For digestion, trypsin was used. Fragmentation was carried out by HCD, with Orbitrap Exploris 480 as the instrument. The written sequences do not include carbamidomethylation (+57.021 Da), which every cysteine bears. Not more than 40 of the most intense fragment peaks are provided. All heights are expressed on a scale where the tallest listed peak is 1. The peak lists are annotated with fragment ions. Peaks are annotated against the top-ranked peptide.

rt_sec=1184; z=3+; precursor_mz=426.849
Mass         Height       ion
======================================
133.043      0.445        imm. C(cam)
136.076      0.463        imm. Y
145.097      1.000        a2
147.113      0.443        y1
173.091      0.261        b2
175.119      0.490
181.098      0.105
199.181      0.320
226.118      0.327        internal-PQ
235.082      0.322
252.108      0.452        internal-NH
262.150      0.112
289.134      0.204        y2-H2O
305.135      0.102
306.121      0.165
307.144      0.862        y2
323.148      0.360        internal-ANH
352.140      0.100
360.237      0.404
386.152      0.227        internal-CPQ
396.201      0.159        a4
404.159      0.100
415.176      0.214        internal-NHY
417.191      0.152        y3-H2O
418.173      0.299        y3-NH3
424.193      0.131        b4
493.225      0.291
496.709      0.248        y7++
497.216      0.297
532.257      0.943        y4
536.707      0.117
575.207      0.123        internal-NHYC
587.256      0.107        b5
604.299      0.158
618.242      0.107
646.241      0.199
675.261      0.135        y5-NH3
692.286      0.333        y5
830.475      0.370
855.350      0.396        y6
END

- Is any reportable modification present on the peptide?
  Nope.

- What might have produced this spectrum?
  TANHYCPQCK
Posterior probability: 99%
Not ruled out: none found

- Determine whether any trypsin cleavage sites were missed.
  No, none.

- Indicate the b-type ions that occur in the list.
  b2, b4 and b5.

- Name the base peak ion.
  The ion a2 accounts for m/z 145.097: the first 2 residues (TA), charge 1+, minus CO.